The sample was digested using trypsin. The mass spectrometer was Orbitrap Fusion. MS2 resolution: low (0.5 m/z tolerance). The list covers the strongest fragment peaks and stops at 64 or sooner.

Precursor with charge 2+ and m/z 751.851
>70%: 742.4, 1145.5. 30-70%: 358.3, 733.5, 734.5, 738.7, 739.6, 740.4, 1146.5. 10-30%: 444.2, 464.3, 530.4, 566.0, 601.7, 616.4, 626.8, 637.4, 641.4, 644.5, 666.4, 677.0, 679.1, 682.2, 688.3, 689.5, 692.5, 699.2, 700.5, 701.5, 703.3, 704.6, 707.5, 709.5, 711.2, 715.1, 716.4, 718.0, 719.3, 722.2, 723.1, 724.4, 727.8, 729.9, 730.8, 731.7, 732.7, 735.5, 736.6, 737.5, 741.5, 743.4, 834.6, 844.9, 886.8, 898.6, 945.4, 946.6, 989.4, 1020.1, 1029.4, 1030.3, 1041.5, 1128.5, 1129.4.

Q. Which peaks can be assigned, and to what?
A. y3 +PNK at 358.3, y6 +WGV at 700.5, y8 +MN at 945.4, b8 at 989.4, b10 +GV at 1145.5, b9-NH3 at 1029.4, prec-H2O++ at 742.4, b10 iso1 at 1146.5

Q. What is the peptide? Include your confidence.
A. DVDDIMNWGVPNK
Confidence: 0.99

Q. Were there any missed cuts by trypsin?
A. No.